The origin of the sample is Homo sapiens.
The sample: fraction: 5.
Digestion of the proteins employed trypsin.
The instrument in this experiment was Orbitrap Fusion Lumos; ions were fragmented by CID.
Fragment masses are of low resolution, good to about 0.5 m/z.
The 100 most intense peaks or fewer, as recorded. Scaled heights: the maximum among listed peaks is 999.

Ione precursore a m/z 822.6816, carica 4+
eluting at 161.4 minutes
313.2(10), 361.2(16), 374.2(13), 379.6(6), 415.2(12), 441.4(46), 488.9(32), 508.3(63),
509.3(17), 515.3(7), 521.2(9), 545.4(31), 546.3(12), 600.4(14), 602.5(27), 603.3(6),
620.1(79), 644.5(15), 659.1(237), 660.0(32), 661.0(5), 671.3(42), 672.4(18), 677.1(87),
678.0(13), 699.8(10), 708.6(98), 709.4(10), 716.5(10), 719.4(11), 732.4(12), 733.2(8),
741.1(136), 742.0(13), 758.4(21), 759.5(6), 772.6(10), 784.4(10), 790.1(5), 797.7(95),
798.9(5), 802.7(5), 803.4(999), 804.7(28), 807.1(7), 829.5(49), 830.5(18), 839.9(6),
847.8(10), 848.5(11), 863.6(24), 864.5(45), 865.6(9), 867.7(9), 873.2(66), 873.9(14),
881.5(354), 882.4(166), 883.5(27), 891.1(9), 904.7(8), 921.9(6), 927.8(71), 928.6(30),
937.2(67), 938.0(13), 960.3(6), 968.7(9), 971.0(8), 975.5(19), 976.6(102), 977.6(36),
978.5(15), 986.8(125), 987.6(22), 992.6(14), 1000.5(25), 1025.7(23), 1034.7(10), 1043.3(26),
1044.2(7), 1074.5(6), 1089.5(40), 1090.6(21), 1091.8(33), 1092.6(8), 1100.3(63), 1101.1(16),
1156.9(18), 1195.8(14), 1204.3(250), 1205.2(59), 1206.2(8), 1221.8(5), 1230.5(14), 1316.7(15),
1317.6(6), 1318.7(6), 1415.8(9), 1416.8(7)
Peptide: (tmt)-GDLENAFLNLVQC(triox)IQNK(tmt)PLYFADR, probability 90%
Mods: a TMT 6/10/11-plex tag on the N-terminus, trioxidation on C13 and a TMT 6/10/11-plex tag on K17; Chemical formula: C141[13C]8H233N35[15N]2O44S; Theoretical neutral mass: 3286.7062 Da; Precursor mass error: -2.7 ppm; Matched intensity: 75%; Bonds covered: 15 of 23; Protein: Annexin A2 (ANXA2, P07355); Protein's organism: Homo sapiens; Observed mass: 3286.697 Da; Stretches of unproven order: G1-N5, P18-L19, F21-R24
Fragment assignments: 441.4: y7²⁺, 508.3: y4, 509.3: y4 isotope, 620.1: y8²⁺, 659.1: b10²⁺, 671.3: y5, 672.4: y5 isotope, 677.1: y9²⁺, 708.6: b11²⁺, 741.1: y10²⁺, 758.4: b5, 759.5: b5 isotope, 797.7: y11²⁺, 803.4: b17³⁺, 829.5: b6, 830.5: b6 isotope, 873.2: y12²⁺, 881.5: y7, 882.4: y7 isotope, 937.2: y13²⁺, 976.6: b7, 986.8: y14²⁺, 1025.7: b16²⁺, 1043.3: y15²⁺, 1089.5: b8, 1090.6: b8 isotope, 1100.3: y16²⁺, 1204.3: b17²⁺